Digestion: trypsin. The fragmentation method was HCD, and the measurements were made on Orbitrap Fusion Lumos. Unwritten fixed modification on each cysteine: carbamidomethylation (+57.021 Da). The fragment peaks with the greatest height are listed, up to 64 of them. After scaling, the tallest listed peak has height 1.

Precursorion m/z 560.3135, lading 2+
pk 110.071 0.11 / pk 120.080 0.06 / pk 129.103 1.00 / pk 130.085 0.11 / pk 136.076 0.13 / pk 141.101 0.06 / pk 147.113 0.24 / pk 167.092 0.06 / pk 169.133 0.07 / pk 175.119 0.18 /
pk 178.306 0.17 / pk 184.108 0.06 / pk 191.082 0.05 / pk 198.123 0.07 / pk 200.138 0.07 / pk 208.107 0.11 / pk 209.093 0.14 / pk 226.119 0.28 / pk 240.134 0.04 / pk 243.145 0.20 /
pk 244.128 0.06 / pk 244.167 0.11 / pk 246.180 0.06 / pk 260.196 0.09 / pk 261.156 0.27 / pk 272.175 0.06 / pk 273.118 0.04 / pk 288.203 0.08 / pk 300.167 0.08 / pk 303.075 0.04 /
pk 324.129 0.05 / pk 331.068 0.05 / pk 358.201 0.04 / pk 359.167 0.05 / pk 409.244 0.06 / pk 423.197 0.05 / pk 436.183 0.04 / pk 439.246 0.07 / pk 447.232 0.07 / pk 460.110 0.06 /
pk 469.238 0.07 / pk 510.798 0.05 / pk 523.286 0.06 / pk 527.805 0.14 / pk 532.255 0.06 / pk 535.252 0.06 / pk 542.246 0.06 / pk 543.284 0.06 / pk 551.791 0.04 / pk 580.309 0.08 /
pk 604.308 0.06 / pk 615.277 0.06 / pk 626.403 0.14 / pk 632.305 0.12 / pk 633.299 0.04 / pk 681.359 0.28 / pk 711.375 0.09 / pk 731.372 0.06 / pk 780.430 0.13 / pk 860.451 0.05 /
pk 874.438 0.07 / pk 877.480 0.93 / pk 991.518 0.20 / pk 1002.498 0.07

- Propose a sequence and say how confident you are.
  KNPVTGNYVK - confident, 99%

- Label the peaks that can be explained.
  129.103 [y1-H2O]; 130.085 [y1-NH3]; 136.076 [immonium Y]; 147.113 [y1]; 226.119 [b2-NH3]; 243.145 [b2]; 246.180 [y2]; 273.118 [int(TGN)]; 409.244 [y3]; 436.183 [int(TGNY)]; 439.246 [y8²⁺]; 469.238 [int(PVTGN)]; 523.286 [y4]; 551.791 [p-NH3²⁺]; 580.309 [y5]; 632.305 [int(PVTGNY)]; 681.359 [y6]; 711.375 [b7]; 780.430 [y7]; 860.451 [y8-NH3]; 874.438 [b8]; 877.480 [y8]; 991.518 [y9]

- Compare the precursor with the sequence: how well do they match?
  Calc. m/z 560.3115, error +3.6 ppm.

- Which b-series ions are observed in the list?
  b2, b7 and b8.

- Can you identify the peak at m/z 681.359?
  Peak at m/z 681.359, assigned y6: the last 6 residues (TGNYVK), charge 1+.

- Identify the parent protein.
  5'-AMP-activated protein kinase catalytic subunit alpha-2 (PRKAA2, P54646), residues 443 to 452.